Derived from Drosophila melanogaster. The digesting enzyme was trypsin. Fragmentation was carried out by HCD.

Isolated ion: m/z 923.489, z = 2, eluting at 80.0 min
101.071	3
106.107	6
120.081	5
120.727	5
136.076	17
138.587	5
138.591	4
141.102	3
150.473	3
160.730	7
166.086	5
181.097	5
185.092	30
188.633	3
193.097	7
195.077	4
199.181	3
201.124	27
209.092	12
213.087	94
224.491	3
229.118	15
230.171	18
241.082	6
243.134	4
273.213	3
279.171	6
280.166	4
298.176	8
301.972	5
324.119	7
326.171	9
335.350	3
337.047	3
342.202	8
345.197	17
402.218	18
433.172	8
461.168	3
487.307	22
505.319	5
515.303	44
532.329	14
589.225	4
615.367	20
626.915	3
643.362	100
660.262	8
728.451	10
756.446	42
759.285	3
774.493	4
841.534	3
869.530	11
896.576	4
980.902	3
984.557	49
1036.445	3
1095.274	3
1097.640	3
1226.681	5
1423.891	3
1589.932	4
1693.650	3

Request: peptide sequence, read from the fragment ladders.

Precursor m/z 923.489 at 2+ works out to 1844.963 Da neutral mass.

Here is the b series, read from the N-terminus and starting from a proton (1.007):
b1 345.197: +344.190 = D with the terminal +229.16
b2 402.218: +57.021 = G
b3 515.303: +113.085 = L/I
b4 643.362: +128.059 = Q
b5 756.446: +113.084 = L/I
b6 869.530: +113.084 = L/I
b7 984.557: +115.027 = D
b8 1097.640: +113.083 = L/I
b9 1226.681: +129.041 = E
Last b ion to MH+ minus water: 601.28 = unidentified residues

These singly charged ions give only part of the sequence: [TMT6plex]-DGLQLLDLE<gap 601.28>. Mass does not tell L from I, so L stands for either.

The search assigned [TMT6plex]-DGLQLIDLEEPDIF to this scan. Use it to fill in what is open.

Gap 601.28 -> EPDIF (601.275)
Calculated mass 1844.961 Da; observed 1844.963 Da.

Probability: 0.99
Explained peaks:
ion	m/z
Q immonium	101.071
F immonium	120.081
y1	166.086
internal PD-CO	185.092
internal ID-CO	201.124
internal PD	213.087
internal ID	229.118
whole tag	230.171
internal LE	243.134
y2	279.171
internal PDI	326.171
internal LID	342.202
b1	345.197
b2	402.218
a3	487.307
b3	515.303
a4	615.367
b4	643.362
a5	728.451
b5	756.446
a6	841.534
b6	869.530
b7	984.557
b8	1097.640
b9	1226.681